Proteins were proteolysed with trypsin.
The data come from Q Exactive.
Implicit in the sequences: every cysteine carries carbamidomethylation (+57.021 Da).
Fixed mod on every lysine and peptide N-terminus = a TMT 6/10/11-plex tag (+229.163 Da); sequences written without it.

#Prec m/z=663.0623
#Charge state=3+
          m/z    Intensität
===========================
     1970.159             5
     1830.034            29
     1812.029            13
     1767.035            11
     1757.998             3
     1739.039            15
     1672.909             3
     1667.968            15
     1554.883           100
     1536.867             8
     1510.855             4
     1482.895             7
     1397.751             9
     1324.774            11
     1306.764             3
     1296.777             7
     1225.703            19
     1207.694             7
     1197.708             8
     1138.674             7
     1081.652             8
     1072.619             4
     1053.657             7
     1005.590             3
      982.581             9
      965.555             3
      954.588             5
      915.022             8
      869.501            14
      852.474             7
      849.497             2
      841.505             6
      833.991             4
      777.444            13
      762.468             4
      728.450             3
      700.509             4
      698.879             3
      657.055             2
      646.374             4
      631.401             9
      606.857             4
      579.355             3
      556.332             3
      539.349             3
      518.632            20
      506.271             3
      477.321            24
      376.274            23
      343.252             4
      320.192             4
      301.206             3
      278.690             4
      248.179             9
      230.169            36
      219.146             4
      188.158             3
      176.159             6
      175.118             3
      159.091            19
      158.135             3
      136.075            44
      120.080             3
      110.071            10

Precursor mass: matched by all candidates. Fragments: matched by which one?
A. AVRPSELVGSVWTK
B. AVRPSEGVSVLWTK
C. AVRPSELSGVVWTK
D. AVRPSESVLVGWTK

A, namely AVRPSELVGSVWTK.

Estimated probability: 0.99
Explained peaks: imm W (159.09) | cleaved tag (230.17) | b3^2 (278.69) | b1 (301.21) | y1 (376.27) | y2 (477.32) | b3-NH3 (539.35) | y3-NH3 (646.37) | p-H2O^3 (657.06) | y4 (762.47) | a6 (841.51) | y5 (849.50) | b6-NH3 (852.47) | b6 (869.50) | a7 (954.59) | b7-NH3 (965.56) | b7 (982.58) | y7 (1005.59) | a8 (1053.66) | b8 (1081.65) | b9 (1138.67) | a10 (1197.71) | b10-H2O (1207.69) | b10 (1225.70) | a11 (1296.78) | b11-H2O (1306.76) | b11 (1324.77) | b12 (1510.86)